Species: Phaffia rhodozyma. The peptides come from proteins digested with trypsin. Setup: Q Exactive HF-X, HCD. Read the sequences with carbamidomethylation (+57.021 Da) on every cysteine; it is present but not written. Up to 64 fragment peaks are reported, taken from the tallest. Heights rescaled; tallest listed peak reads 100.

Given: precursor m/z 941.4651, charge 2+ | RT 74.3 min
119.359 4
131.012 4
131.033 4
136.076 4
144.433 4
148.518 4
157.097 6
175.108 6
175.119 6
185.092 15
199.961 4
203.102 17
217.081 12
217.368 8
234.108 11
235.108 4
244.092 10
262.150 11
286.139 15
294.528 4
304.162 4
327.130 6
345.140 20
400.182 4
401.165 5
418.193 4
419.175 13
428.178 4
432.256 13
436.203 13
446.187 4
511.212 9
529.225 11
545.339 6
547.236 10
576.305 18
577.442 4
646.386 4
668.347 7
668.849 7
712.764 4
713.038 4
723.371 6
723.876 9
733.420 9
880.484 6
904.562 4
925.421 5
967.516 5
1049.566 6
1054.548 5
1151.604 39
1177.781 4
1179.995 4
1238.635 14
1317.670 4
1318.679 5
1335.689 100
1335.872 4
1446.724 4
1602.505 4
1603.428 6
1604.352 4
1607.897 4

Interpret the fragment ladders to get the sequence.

Precursor: m/z 941.4651; charge: 2+; neutral mass: 1880.916 Da.

The y series is read from the C-terminus and starts from water plus a proton (19.018):
y1 175.119: +156.101 = R
y2 262.150: +87.031 = S
y4 432.256: +170.106 = possibly A + V, or G + L/I
y5 545.339: +113.083 = L/I
y6 646.386: +101.047 = T
y7 733.420: +87.034 = S
y8 880.484: +147.064 = F
y9 967.516: +87.032 = S
y10 1054.548: +87.032 = S
y11 1151.604: +97.056 = P
y12 1238.635: +87.031 = S
y13 1335.689: +97.054 = P
Last y ion to MH+: 546.23 = a stretch of undetermined residues

The b series goes from the N-terminus, and its starting value is a proton (1.007):
b2 203.102: +202.095 = possibly A + M, or T + T
b4 419.175: +216.073 = possibly D + T, or E + S
b5 547.236: +128.061 = Q

What the steps support is <202.095><216.073>QPSPSSFSTL<170.106>SR; they leave the rest open. Leu and Ile weigh the same, so both are written L.

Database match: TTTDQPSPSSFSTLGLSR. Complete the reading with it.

202.095 = TT (calculated 202.095)
216.073 = TD (calculated 216.075)
170.106 = GL (calculated 170.106)
The whole peptide comes to 1880.912 Da, against 1880.916 measured.

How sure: high, 99%
Ion assignments:
1335.689: y13
1151.604: y11
345.140: TDQ internal
576.305: y11²⁺
203.102: b2
185.092: b2-H2O
286.139: b3-H2O
1238.635: y12
432.256: y4
419.175: b4
217.081: TD internal
262.150: y2
529.225: b5-H2O
244.092: DQ internal
547.236: b5
723.876: y14-H2O²⁺ 13C
733.420: y7
668.849: y13²⁺ 13C
668.347: y13²⁺
723.371: y14-H2O²⁺
880.484: y8
327.130: TDQ-H2O internal
175.108: a2
175.119: y1
545.339: y5
401.165: b4-H2O
967.516: y9
1054.548: y10
1318.679: y13-H2O 13C
1317.670: y13-H2O
1446.724: y14-NH3
646.386: y6
446.187: TTDQ internal
235.108: SF internal
428.178: DQPS internal